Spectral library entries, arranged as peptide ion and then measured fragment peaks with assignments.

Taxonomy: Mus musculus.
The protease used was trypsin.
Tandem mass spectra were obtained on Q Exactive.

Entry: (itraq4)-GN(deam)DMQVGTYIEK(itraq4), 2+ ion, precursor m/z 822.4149
pic 1622.80 intensité 0.014
pic 874.48 intensité 0.014
pic 854.47 intensité 0.012 [y6]
pic 807.37 intensité 0.014
pic 790.35 intensité 0.011 [b6]
pic 723.27 intensité 0.011
pic 696.40 intensité 0.018 [y4]
pic 691.28 intensité 0.106 [b5]
pic 679.35 intensité 0.053
pic 673.32 intensité 0.010
pic 663.29 intensité 0.030 [a5]
pic 648.37 intensité 0.020
pic 630.35 intensité 0.015
pic 622.33 intensité 0.019
pic 580.25 intensité 0.043
pic 563.23 intensité 0.081 [b4]
pic 555.32 intensité 0.019
pic 535.23 intensité 0.025 [a4]
pic 533.34 intensité 0.037 [y3]
pic 519.33 intensité 0.014
pic 501.32 intensité 0.013
pic 484.20 intensité 0.016
pic 472.29 intensité 0.019
pic 444.29 intensité 0.011
pic 432.18 intensité 0.309 [b3]
pic 431.18 intensité 0.010
pic 430.24 intensité 0.012
pic 423.20 intensité 0.026
pic 420.26 intensité 0.080 [y2]
pic 417.24 intensité 0.010
pic 414.17 intensité 0.024 [b3-18]
pic 404.30 intensité 0.012
pic 402.25 intensité 0.083 [y2-18]
pic 390.28 intensité 0.036
pic 388.27 intensité 0.019
pic 388.23 intensité 0.014
pic 385.08 intensité 0.015
pic 378.25 intensité 0.013
pic 375.20 intensité 0.012
pic 375.13 intensité 0.013 [internal-DMQ]
pic 373.22 intensité 0.078
pic 355.16 intensité 0.034
pic 351.17 intensité 0.019
pic 347.26 intensité 0.068
pic 345.23 intensité 0.043
pic 343.12 intensité 0.013
pic 334.18 intensité 0.013
pic 317.16 intensité 0.152 [b2]
pic 315.18 intensité 0.036
pic 304.13 intensité 0.039
pic 303.18 intensité 0.016
pic 301.20 intensité 0.015
pic 291.21 intensité 0.357 [y1]
pic 284.09 intensité 0.013
pic 276.13 intensité 0.015
pic 274.19 intensité 0.043 [y1-17]
pic 274.15 intensité 0.018
pic 271.15 intensité 0.018
pic 260.14 intensité 0.211
pic 260.11 intensité 0.027
pic 245.17 intensité 0.040
pic 241.08 intensité 0.020
pic 231.21 intensité 1.000
pic 229.21 intensité 0.995
pic 228.18 intensité 0.033
pic 226.12 intensité 0.065
pic 220.14 intensité 0.048
pic 201.17 intensité 0.039
pic 199.11 intensité 0.022
pic 188.15 intensité 0.060
pic 183.11 intensité 0.030
pic 175.12 intensité 0.100
pic 169.10 intensité 0.020
pic 159.08 intensité 0.025
pic 145.11 intensité 0.055
pic 145.11 intensité 0.149 [tag ion]
pic 136.08 intensité 0.168 [imm(Y)]
pic 120.08 intensité 0.048
pic 109.08 intensité 0.095
pic 104.05 intensité 0.037 [imm(M)]
pic 102.06 intensité 0.056 [imm(E)]
pic 101.07 intensité 0.042 [imm(Q)]
Conf.: 98%

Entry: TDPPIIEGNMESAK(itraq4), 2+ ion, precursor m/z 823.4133
pic 1122.56 intensité 0.034 [y9]
pic 1009.47 intensité 0.061 [y8]
pic 992.45 intensité 0.013 [y8-17]
pic 991.46 intensité 0.022 [y8-18]
pic 880.43 intensité 0.084 [y7]
pic 753.26 intensité 0.011
pic 737.27 intensité 0.011
pic 709.37 intensité 0.118 [y5]
pic 701.24 intensité 0.013
pic 691.35 intensité 0.012 [y5-18]
pic 648.34 intensité 0.026
pic 642.36 intensité 0.143
pic 625.33 intensité 0.015
pic 619.39 intensité 0.018
pic 614.33 intensité 0.014
pic 578.33 intensité 0.090 [y4]
pic 560.32 intensité 0.068 [y4-18]
pic 558.22 intensité 0.015
pic 550.32 intensité 0.022 [internal-PPIIE]
pic 511.30 intensité 0.017
pic 506.31 intensité 0.022
pic 455.35 intensité 0.043
pic 454.28 intensité 0.020
pic 453.74 intensité 0.013
pic 451.23 intensité 0.022
pic 449.28 intensité 0.305 [y3]
pic 434.20 intensité 0.011
pic 431.27 intensité 0.031 [y3-18]
pic 428.26 intensité 0.010
pic 427.22 intensité 0.012
pic 423.22 intensité 0.012 [internal-DPPI]
pic 421.28 intensité 0.087 [internal-PPII]
pic 419.27 intensité 0.019
pic 416.26 intensité 0.017
pic 414.20 intensité 0.015 [internal-IEGN]
pic 414.15 intensité 0.017
pic 411.23 intensité 0.045
pic 411.19 intensité 0.048 [b4]
pic 402.25 intensité 0.016
pic 397.12 intensité 0.015
pic 395.12 intensité 0.015
pic 393.29 intensité 0.068
pic 381.14 intensité 0.014
pic 369.18 intensité 0.014
pic 362.25 intensité 0.202 [y2]
pic 348.24 intensité 0.039
pic 348.12 intensité 0.015 [internal-MES]
pic 341.15 intensité 0.068
pic 340.19 intensité 0.015
pic 337.11 intensité 0.034
pic 333.16 intensité 0.036
pic 324.23 intensité 0.055 [internal-PII]
pic 314.13 intensité 0.058 [b3]
pic 310.14 intensité 0.024 [internal-DPP]
pic 308.20 intensité 0.215 [internal-PPI]
pic 301.20 intensité 0.023
pic 301.11 intensité 0.091 [internal-EGN]
pic 300.16 intensité 0.022 [internal-IEG]
pic 296.12 intensité 0.045 [b3-18]
pic 291.21 intensité 0.475 [y1]
pic 283.10 intensité 0.091 [internal-EGN-18]
pic 280.20 intensité 0.064
pic 274.15 intensité 0.049
pic 246.16 intensité 0.052
pic 243.13 intensité 0.070
pic 233.22 intensité 1.000
pic 233.13 intensité 0.075
pic 229.21 intensité 0.896
pic 229.12 intensité 0.047
pic 227.10 intensité 0.067
pic 217.14 intensité 0.087
pic 217.08 intensité 0.064 [b2]
pic 215.14 intensité 0.047
pic 213.09 intensité 0.082
pic 211.14 intensité 0.332
pic 201.12 intensité 0.070
pic 199.18 intensité 0.045
pic 197.13 intensité 0.045
pic 195.11 intensité 0.131
pic 189.09 intensité 0.043 [a2]
pic 187.07 intensité 0.045
pic 185.09 intensité 0.054
pic 183.15 intensité 0.518
pic 175.12 intensité 0.218
pic 172.07 intensité 0.047
pic 169.13 intensité 0.084
pic 167.12 intensité 0.066
pic 158.09 intensité 0.069
pic 145.11 intensité 0.081
pic 145.11 intensité 0.200 [tag ion]
pic 136.08 intensité 0.111
pic 129.07 intensité 0.061
pic 126.06 intensité 0.123
pic 120.08 intensité 0.080
pic 102.06 intensité 0.086 [imm(E)]
pic 101.07 intensité 0.046
Conf.: 99%

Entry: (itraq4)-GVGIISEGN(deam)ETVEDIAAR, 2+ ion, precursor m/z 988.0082
pic 1975.01 intensité 0.069 [precursor]
pic 1830.91 intensité 0.082
pic 1797.51 intensité 0.018
pic 1674.83 intensité 0.044 [y16]
pic 1654.74 intensité 0.055
pic 1617.79 intensité 0.022 [y15]
pic 1504.71 intensité 0.255 [y14]
pic 1391.63 intensité 0.387 [y13]
pic 1373.61 intensité 0.038 [y13-18]
pic 1304.60 intensité 0.067 [y12]
pic 1286.59 intensité 0.064 [y12-18]
pic 1184.59 intensité 0.015 [b11-18]
pic 1175.55 intensité 0.221 [y11]
pic 1118.53 intensité 0.042 [y10]
pic 1101.55 intensité 0.024 [b10]
pic 1054.44 intensité 0.031
pic 1003.51 intensité 0.265 [y9]
pic 985.50 intensité 0.037 [y9-18]
pic 972.51 intensité 0.053 [b9]
pic 903.35 intensité 0.015
pic 883.61 intensité 0.022
pic 874.46 intensité 0.112 [y8]
pic 859.44 intensité 0.024
pic 839.35 intensité 0.033
pic 800.46 intensité 0.018 [b7]
pic 782.45 intensité 0.025 [b7-18]
pic 773.41 intensité 0.048 [y7]
pic 724.32 intensité 0.075
pic 722.33 intensité 0.015
pic 713.43 intensité 0.034
pic 700.28 intensité 0.016
pic 674.35 intensité 0.045 [y6]
pic 671.42 intensité 0.040 [b6]
pic 653.41 intensité 0.065 [b6-18]
pic 643.26 intensité 0.077
pic 613.25 intensité 0.016
pic 601.21 intensité 0.014
pic 584.39 intensité 0.168 [b5]
pic 580.27 intensité 0.026
pic 572.22 intensité 0.233
pic 556.40 intensité 0.043 [a5]
pic 545.30 intensité 0.137 [y5]
pic 528.28 intensité 0.019 [y5-17]
pic 514.18 intensité 0.016
pic 501.18 intensité 0.269
pic 484.20 intensité 0.017
pic 483.17 intensité 0.022
pic 473.19 intensité 0.120
pic 471.31 intensité 0.761 [b4]
pic 469.30 intensité 0.033
pic 455.18 intensité 0.024
pic 445.19 intensité 0.019 [internal-N(deam)ETV]
pic 443.31 intensité 0.518 [a4]
pic 440.21 intensité 0.037
pic 430.28 intensité 0.548 [y4]
pic 413.25 intensité 0.014 [y4-17]
pic 403.25 intensité 0.201
pic 402.25 intensité 0.017
pic 390.28 intensité 0.015
pic 388.10 intensité 0.152
pic 385.14 intensité 0.016
pic 370.09 intensité 0.017
pic 369.25 intensité 0.021
pic 360.10 intensité 0.014
pic 358.22 intensité 1.000 [b3]
pic 356.22 intensité 0.022
pic 347.26 intensité 0.068
pic 345.25 intensité 0.015
pic 344.14 intensité 0.024 [internal-VED]
pic 340.15 intensité 0.016
pic 330.23 intensité 0.016 [a3]
pic 317.19 intensité 0.074 [y3]
pic 312.16 intensité 0.016
pic 301.20 intensité 0.153 [b2]
pic 300.17 intensité 0.025 [y3-17]
pic 300.16 intensité 0.014 [internal-DIA]
pic 291.21 intensité 0.151
pic 273.20 intensité 0.159 [a2]
pic 273.07 intensité 0.038
pic 256.17 intensité 0.016 [internal-IAA]
pic 246.16 intensité 0.027 [y2]
pic 233.22 intensité 0.401
pic 231.06 intensité 0.073
pic 229.21 intensité 0.406
pic 229.13 intensité 0.053 [y2-17]
pic 229.12 intensité 0.015 [internal-VE]
pic 228.18 intensité 0.016
pic 217.08 intensité 0.014 [internal-SE]
pic 203.07 intensité 0.014
pic 201.12 intensité 0.036 [internal-IS]
pic 175.12 intensité 0.222 [y1]
pic 158.09 intensité 0.051 [y1-17]
pic 158.04 intensité 0.029
pic 145.11 intensité 0.017
pic 145.11 intensité 0.075 [tag ion]
pic 136.08 intensité 0.023
pic 120.08 intensité 0.015
pic 112.09 intensité 0.023 [imm(R-17)]
pic 110.07 intensité 0.028
pic 102.06 intensité 0.019 [imm(E)]
Conf.: 99%